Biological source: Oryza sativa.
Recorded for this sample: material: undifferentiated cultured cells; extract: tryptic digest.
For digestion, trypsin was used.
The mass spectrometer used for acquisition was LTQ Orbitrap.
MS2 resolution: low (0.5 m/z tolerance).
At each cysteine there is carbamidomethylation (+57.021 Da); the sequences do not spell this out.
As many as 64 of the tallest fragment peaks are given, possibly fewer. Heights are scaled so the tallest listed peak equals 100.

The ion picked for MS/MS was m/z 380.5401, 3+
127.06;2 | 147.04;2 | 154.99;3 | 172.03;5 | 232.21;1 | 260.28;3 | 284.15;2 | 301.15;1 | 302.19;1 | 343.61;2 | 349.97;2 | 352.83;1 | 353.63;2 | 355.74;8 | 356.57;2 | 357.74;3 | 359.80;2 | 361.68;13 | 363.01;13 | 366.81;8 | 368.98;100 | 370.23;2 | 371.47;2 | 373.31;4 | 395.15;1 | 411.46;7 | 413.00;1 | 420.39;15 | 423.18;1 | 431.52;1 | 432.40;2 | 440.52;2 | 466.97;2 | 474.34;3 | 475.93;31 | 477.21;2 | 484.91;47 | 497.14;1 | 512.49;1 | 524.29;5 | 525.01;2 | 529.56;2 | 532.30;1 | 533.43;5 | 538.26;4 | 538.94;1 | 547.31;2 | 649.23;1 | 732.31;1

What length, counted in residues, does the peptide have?
The peptide is 10 residues long.

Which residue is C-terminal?
The residue is lysine (K).

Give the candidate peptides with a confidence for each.
GNEEHVTLIK (confident, 99%)

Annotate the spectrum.
- b2-NH3, 154.99
- b2, 172.03
- y2, 260.28
- y9+++, 361.68
- y3, 373.31
- y7-H2O++, 411.46
- y7++, 420.39
- y4, 474.34
- y8-H2O++, 475.93
- y8++, 484.91

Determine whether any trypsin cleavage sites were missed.
Count: 0.

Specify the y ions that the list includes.
y2, y3, y4, y7, y8 and y9.

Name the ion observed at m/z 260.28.
At m/z 260.28: y2, corresponding to the last 2 residues (IK), charge 1+.

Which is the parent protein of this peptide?
14-3-3-like protein GF14-C (GF14C, Q6ZKC0), residues 75 to 84.